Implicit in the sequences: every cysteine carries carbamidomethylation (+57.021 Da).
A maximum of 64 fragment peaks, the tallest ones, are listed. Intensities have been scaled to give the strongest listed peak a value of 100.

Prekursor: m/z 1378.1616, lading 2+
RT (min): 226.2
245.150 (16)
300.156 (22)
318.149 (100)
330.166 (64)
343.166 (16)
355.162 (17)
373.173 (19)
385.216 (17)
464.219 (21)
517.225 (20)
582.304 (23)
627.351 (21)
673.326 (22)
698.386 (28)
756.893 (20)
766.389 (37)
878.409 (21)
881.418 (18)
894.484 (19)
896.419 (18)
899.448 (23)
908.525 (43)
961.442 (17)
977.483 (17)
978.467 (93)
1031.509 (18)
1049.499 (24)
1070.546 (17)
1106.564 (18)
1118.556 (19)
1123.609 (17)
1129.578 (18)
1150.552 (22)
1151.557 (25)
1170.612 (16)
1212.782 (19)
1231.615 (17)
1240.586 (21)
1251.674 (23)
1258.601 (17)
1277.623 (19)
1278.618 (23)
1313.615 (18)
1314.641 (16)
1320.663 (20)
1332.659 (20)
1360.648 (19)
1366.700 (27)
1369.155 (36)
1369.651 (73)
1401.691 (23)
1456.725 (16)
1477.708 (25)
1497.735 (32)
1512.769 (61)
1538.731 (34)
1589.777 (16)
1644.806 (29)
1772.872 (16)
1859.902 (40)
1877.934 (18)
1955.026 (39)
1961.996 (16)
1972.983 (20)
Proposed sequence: EFFGSSQLSQFMDQTNPLAELTHK
Estimated confidence: confident, 99%
Modified residues: none
Formula: C122H183N31O40S
Intensity explained: 28%
Residues whose order the peaks leave open: E1-Q7, T15-N16, P17-L18, E20-L21, T22-K24
Assigned peaks:
245.150 (16) <n/a>
300.156 (22) <n/a>
318.149 (100) <n/a>
330.166 (64) <n/a>
343.166 (16) <n/a>
355.162 (17) <n/a>
373.173 (19) <n/a>
385.216 (17) <y(3)+>
464.219 (21) <n/a>
517.225 (20) <n/a>
582.304 (23) <n/a>
627.351 (21) <y(5)+>
673.326 (22) <n/a>
698.386 (28) <y(6)+>
756.893 (20) <n/a>
766.389 (37) <n/a>
878.409 (21) <b(8)-H2O+>
881.418 (18) <n/a>
894.484 (19) <n/a>
896.419 (18) <b(8)+>
899.448 (23) <n/a>
908.525 (43) <y(8)+>
961.442 (17) <n/a>
977.483 (17) <n/a>
978.467 (93) <n/a>
1031.509 (18) <n/a>
1049.499 (24) <n/a>
1070.546 (17) <n/a>
1106.564 (18) <n/a>
1118.556 (19) <n/a>
1123.609 (17) <y(10)+>
1129.578 (18) <n/a>
1150.552 (22) <n/a>
1151.557 (25) <n/a>
1170.612 (16) <n/a>
1212.782 (19) <n/a>
1231.615 (17) <n/a>
1240.586 (21) <n/a>
1251.674 (23) <y(11)+>
1258.601 (17) <n/a>
1277.623 (19) <n/a>
1278.618 (23) <n/a>
1313.615 (18) <n/a>
1314.641 (16) <n/a>
1320.663 (20) <n/a>
1332.659 (20) <n/a>
1360.648 (19) <n/a>
1366.700 (27) <y(12)+>
1369.155 (36) <p-H2O++>
1369.651 (73) <p-NH3++>
1401.691 (23) <n/a>
1456.725 (16) <n/a>
1477.708 (25) <n/a>
1497.735 (32) <y(13)+>
1512.769 (61) <n/a>
1538.731 (34) <n/a>
1589.777 (16) <n/a>
1644.806 (29) <y(14)+>
1772.872 (16) <y(15)+>
1859.902 (40) <y(16)+>
1877.934 (18) <n/a>
1955.026 (39) <n/a>
1961.996 (16) <n/a>
1972.983 (20) <y(17)+>

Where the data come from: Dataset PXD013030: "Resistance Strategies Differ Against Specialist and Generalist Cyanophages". The protein sample was treated with trypsin for digestion. MS instrument: Q Exactive | fragmentation: HCD.